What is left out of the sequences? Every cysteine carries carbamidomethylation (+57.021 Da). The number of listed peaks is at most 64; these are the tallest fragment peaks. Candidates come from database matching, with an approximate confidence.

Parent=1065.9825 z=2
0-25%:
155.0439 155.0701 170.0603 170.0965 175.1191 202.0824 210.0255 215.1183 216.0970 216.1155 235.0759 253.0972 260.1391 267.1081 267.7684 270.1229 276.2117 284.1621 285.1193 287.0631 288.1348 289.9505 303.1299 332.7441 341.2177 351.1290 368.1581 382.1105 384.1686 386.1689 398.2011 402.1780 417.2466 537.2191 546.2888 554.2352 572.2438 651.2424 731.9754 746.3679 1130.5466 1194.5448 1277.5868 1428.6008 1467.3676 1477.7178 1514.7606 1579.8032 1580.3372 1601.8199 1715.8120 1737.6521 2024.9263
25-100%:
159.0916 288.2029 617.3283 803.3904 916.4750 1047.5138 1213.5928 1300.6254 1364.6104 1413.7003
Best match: WTNSTISM[+15.9949]M[+15.9949]MLGEAEEIR (confidence 0.98)
Modified residues: oxidation on M8 and oxidation on M9
Molecular formula: C88H143N23O32S3
Calculated mass: 2129.9432 Da
Matched intensity: 53%
Annotation:
- 803.3904: y7
- 288.2029: y2
- 159.0916: imm W
- 617.3283: y5
- 1047.5138: y9
- 916.4750: y8
- 175.1191: y1
- 1130.5466: y10-CH4SO
- 417.2466: y3
- 285.1193: internal-TNS-H2O
- 288.1348: b2
- 1277.5868: y11-CH4SO
- 1194.5448: y10
- 546.2888: y4
- 216.0970: internal-TN
- 303.1299: internal-TNS
- 382.1105: internal-SM[+15.9949]M[+15.9949]
- 746.3679: y6
- 572.2438: b5-H2O
- 384.1686: b3-H2O
- 260.1391: a2
- 270.1229: b2-H2O
- 202.0824: internal-NS
- 235.0759: internal-SM[+15.9949]
- 402.1780: b3

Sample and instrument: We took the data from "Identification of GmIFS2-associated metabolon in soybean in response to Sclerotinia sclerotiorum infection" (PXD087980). The analysed material came from Glycine max. The sample: strain: Williams 82; material: stem; genotype: GmIFS2-YFP transgenic; treatment: Sclerotinia sclerotiorum infection; extract: anti-GFP co-immunoprecipitation. The protease here was trypsin. Spectra were acquired on Q Exactive.